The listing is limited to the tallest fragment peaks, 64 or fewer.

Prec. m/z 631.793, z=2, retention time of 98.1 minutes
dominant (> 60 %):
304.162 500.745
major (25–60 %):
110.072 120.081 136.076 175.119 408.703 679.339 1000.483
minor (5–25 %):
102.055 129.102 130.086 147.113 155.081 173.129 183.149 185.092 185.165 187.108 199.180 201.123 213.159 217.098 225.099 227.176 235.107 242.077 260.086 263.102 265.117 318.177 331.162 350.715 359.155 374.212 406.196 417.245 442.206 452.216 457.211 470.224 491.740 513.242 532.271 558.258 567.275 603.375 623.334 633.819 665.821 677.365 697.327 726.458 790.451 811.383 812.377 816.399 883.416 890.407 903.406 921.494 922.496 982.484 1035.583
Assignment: FDPSHFLDER
Chance of being right: 99%
Monoisotopic mass: 1261.5728 Da
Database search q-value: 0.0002
Neutral mass: 1261.571 Da
Annotated peaks:
Imm-E	102.055
Imm-H	110.072
Imm-F	120.081
y1	175.119
internal PS	185.092
internal SH	225.099
a2	235.107
b2	263.102
y2	304.162
y6(2+)	408.703
y7(2+)	452.216
y8-H2O(2+)	491.740
y8(2+)	500.745
internal HFLD	513.242
y4	532.271
y9(2+)	558.258
y5	679.339
internal PSHFLD	697.327
y6	816.399
y8	1000.483
Probably mixed in: GSDVIIM[Oxidation]LVGNK/2 at m/z 631.34, with y1 147.113, b3 260.086, y3 318.177, b4 359.155, y4 417.245, y6 677.365, y7 790.451

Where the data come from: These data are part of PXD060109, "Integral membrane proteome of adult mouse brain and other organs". Organism: Mus musculus. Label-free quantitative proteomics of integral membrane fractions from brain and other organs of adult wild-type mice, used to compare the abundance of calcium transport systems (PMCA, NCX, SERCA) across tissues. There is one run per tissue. Sample conditions: genotype: wild type; material: intestine; extract: integral membrane fraction (carbonate-extracted); time: adult. The proteins underwent trypsin digestion.